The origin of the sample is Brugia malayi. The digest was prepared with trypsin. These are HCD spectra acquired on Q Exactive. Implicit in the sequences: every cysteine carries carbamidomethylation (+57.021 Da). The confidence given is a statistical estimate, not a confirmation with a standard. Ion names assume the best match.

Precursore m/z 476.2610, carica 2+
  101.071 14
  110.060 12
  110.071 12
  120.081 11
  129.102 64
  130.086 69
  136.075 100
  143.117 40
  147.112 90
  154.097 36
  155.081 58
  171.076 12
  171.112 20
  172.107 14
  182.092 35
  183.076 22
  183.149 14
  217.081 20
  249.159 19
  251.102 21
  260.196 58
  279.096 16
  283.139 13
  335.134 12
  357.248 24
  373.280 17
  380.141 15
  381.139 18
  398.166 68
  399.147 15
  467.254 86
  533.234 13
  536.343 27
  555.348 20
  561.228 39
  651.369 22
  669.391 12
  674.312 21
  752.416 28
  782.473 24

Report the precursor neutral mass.
Take the m/z, subtract 1.00728, multiply what remains by 2, and you get 950.507 Da.

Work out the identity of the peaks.
y1 +K at 147.112, y2 +L at 260.196, y3 +I at 373.280, y4 +Y at 536.343, y5 +D at 651.369, y6 +T at 752.416, y1-18 at 129.102, y1-17 at 130.086, b2-18 at 182.092, b2-17 at 183.076, b3-18 at 283.139, b4-18 at 398.166, b4-17 at 399.147, b5-18 at 561.228, b6-18 at 674.312, a1 at 101.071, a2 at 172.107, p-18^2 at 467.254, internal-TD at 217.081, internal-DY-28 at 251.102, internal-DY at 279.096, internal-TDY at 380.141, imm(Y) at 136.075

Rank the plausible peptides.
QATDYILK
Match probability: 99%

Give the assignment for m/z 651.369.
That's y5 at m/z 651.369, in other words the last 5 residues (DYILK), charge 1+.